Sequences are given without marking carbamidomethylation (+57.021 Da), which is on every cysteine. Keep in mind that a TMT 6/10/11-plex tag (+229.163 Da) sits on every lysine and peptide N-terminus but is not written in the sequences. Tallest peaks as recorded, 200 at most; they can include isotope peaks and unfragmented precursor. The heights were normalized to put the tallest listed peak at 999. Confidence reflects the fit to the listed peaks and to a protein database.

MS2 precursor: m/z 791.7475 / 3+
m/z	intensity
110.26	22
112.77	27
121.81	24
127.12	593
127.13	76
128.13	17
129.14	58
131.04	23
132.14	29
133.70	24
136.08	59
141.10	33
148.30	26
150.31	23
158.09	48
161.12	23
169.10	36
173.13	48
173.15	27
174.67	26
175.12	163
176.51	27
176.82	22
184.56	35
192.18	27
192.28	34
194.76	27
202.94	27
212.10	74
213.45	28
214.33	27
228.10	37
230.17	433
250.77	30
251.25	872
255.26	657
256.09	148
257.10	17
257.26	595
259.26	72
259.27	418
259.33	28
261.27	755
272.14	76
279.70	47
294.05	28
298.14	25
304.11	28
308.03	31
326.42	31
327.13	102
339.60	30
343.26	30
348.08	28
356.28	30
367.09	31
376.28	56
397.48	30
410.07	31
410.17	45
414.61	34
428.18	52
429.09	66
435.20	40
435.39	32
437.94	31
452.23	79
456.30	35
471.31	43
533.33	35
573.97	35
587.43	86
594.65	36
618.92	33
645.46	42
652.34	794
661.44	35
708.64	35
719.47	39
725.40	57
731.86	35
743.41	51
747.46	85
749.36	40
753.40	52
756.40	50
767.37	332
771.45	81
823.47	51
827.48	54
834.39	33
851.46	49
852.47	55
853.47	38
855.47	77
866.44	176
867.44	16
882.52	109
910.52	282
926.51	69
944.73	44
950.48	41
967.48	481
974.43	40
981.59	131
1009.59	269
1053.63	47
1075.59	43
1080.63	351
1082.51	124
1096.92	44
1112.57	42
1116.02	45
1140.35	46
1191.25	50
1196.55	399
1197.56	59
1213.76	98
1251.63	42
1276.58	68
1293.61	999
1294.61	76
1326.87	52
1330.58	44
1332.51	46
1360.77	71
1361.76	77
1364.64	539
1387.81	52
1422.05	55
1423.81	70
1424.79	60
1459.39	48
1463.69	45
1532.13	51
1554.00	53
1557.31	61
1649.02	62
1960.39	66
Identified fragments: 175.12 (y_1 +R), 452.23 (y_3 +YN), 652.34 (y_5 +SI), 767.37 (y_6 +D), 866.44 (y_7 +V), 967.48 (y_8 +T), 1082.51 (y_9 +D), 1196.55 (y_10 +N), 1293.61 (y_11 +P), 1364.64 (y_12 +A), 587.43 (b_1 +K), 747.46 (b_2 +C), 910.52 (b_3 +Y), 1009.59 (b_4 +V), 1080.63 (b_5 +A), 158.09 (y_1-17), 272.14 (y_2-17), 435.20 (y_3-17), 749.36 (y_6-18), 1276.58 (y_11-17), 719.47 (a_2), 882.52 (a_3), 981.59 (a_4), 141.10 (AP-28 internal), 169.10 (AP internal), 212.10 (PN internal), 327.13 (PND internal), 428.18 (PNDT internal), 136.08 (imm Y), 230.17 (tag ion), 127.12 (tag reporter), 127.13 (tag reporter), 128.13 (tag reporter), 129.14 (tag reporter), 867.44 (y_7 isotope), 1197.56 (y_10 isotope), 1294.61 (y_11 isotope)
Candidate: KCYVAPNDTVDSIYNR
Confidence: 99%
Modifications: only the fixed ones; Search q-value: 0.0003

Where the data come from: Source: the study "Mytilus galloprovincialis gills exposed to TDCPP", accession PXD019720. Source organism: Mytilus galloprovincialis. Sample conditions: run type: fraction series; material: gills; mixed conditions: control, solvent control (acetone) and TDCPP 10 µg/L at 7 and 28 days; extract: high pH reversed-phase peptide fraction; fraction: fraction 5. enzyme=trypsin. The mass spectrometer used for acquisition was LTQ Orbitrap Elite.